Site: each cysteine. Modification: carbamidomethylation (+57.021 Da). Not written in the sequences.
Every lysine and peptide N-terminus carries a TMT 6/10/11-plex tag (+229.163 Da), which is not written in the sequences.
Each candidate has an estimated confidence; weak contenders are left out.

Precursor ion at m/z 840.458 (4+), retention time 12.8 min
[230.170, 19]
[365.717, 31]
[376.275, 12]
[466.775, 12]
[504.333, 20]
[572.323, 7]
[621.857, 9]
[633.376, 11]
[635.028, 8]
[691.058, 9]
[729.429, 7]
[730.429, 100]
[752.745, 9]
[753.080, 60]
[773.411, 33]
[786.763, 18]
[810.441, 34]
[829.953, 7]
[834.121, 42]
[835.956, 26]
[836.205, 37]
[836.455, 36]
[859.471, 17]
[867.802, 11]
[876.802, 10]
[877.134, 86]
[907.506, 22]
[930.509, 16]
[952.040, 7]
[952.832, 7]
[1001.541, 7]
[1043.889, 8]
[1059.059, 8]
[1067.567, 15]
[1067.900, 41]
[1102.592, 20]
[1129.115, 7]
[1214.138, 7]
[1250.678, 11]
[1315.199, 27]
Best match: SEEKPNVTSDKPAADTAAEPEQK
Certainty: high, 99%
PTMs: only the fixed ones
Molecular formula: C133[13C]16H244N32[15N]4O50
Theoretical neutral mass: 3357.8075 Da
Intensity explained: 87%
Bond coverage: 14 of 22
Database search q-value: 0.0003
From protein: Uncharacterized protein (CTHT_0033390, G0S5R9)
Residues: 351-373
Protein's organism: Chaetomium thermophilum
Observed mass: 3357.803 Da
Peak assignments: y1 at 376.275; y2 at 504.333; y3 at 633.376; y4 at 730.429; y4++ at 365.717; y5 at 859.471; y6 at 930.509; y7 at 1001.541; y8 at 1102.592; y13++ at 907.506; y16++ at 1059.059; y19++ at 1214.138; b4++ at 466.775; b6++ at 572.323; b7++ at 621.857; b10++ at 773.411; b11++ at 952.040; b11+++ at 635.028; b13+++ at 691.058; b15++ at 1129.115; b15+++ at 753.080; b16+++ at 786.763; b17+++ at 810.441; b18++ at 1250.678; b18+++ at 834.121; b19++ at 1315.199; b19+++ at 877.134; precursor-H2O++++ at 835.956; precursor-NH3++++ at 836.205; tag ion at 230.170; precursor-NH3++++ 13C at 836.455

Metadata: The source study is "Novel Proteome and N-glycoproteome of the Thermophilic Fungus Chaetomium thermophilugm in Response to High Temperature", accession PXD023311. The sample derives from Thermochaetoides thermophila. Sample conditions: strain: CGMCC 3.17990; material: mycelium; medium: CCM medium; time: 3 days growth; temperature: 30, 50 and 55 °C mixed in one TMT set; fraction: 7. Protein digestion was performed with trypsin. MS instrument: Q Exactive Plus | fragmentation: HCD.